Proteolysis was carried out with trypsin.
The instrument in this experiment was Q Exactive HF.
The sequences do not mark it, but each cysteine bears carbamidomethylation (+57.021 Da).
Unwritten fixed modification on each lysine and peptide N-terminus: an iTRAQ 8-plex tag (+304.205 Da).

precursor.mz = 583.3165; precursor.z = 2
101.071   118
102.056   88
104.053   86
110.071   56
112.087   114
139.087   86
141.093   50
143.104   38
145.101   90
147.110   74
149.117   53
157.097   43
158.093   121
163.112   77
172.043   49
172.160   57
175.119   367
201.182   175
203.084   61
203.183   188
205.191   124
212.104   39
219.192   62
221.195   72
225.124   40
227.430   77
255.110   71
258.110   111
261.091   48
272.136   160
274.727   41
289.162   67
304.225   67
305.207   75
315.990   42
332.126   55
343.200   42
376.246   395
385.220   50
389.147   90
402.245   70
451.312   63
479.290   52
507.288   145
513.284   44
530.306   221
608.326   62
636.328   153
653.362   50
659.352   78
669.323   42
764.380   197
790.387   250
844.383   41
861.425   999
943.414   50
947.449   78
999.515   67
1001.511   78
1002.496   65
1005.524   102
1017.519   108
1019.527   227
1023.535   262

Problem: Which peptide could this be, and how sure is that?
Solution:
#1 AMEQLNR	99%

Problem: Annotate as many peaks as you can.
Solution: 101.071 -> immonium Q; 102.056 -> immonium E; 104.053 -> immonium M; 112.087 -> immonium R-NH3; 158.093 -> y1-NH3; 175.119 -> y1; 272.136 -> y2-NH3; 289.162 -> y2; 376.246 -> b1; 385.220 -> y3-NH3; 389.147 -> int(MEQ); 402.245 -> y3; 479.290 -> a2; 507.288 -> b2; 513.284 -> y4-NH3; 530.306 -> y4; 636.328 -> b3; 659.352 -> y5; 764.380 -> b4; 790.387 -> y6

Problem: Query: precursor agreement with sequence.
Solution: The calculated m/z equals 583.3187; accordingly, the error equals -3.7 ppm.

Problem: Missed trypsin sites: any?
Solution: It has none.

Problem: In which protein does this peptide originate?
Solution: E3 ubiquitin-protein ligase HACE1 (HACE1, A0A452G4A0), residues 4 to 10; it is shared, with other genes numbering 1.